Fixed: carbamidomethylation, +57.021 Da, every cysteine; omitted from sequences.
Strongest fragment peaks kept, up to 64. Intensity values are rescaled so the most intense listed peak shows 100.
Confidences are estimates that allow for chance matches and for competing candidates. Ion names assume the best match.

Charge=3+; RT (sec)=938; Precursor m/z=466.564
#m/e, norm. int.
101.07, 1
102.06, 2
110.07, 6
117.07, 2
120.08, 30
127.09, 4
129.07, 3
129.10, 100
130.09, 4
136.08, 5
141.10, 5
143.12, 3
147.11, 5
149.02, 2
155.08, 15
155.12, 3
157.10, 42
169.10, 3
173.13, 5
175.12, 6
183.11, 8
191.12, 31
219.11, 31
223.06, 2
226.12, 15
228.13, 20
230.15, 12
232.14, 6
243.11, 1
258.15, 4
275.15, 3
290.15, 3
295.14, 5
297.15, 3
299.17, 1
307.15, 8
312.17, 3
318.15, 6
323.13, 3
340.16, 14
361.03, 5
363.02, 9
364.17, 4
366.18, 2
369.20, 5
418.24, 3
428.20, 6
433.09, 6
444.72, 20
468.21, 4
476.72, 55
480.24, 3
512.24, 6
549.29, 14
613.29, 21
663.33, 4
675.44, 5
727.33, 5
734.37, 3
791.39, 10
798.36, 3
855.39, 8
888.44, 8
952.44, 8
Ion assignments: y1+ at 175.12, y2+ at 232.14, y3+ at 369.20, y5+ at 613.29, y5++ at 307.15, y6+ at 727.33, y6++ at 364.17, y7+ at 798.36, y8+ at 855.39, y8++ at 428.20, y9+ at 952.44, y9++ at 476.72, y10++ at 512.24, b2+ at 157.10, b3+ at 228.13, y5-CH4SO+ at 549.29, y5-CH4SO++ at 275.15, y6-CH4SO+ at 663.33, y7-CH4SO+ at 734.37, y8-CH4SO+ at 791.39, y9-CH4SO+ at 888.44, y9-CH4SO++ at 444.72, y9-NH3++ at 468.21, y10-CH4SO++ at 480.24, a2+ at 129.10, GA-CO internal at 101.07, PG-CO internal at 127.09, GA internal at 129.07, AP-CO internal at 141.10, PG internal at 155.08, AP internal at 169.10, AF-CO internal at 191.12, AF internal at 219.11, APG internal at 226.12, GAN internal at 243.11, AFA internal at 290.15, APGA internal at 297.15, PGAN internal at 340.16, imm H at 110.07, imm F at 120.08
Putative IDs:
* GVAFAPGANPM[+15.9949]HGR	0.99
Modified residues: oxidation on M11; Theoretical neutral mass: 1396.6670 Da; Matched intensity: 83%; Bonds covered: 11 of 13; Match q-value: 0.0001; Species: Roseburia intestinalis

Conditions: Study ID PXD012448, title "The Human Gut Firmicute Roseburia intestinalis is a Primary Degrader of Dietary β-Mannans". Organism of origin: Roseburia intestinalis L1-82. Cleavage enzyme: trypsin. The spectra come from Q Exactive, and fragmentation was by HCD.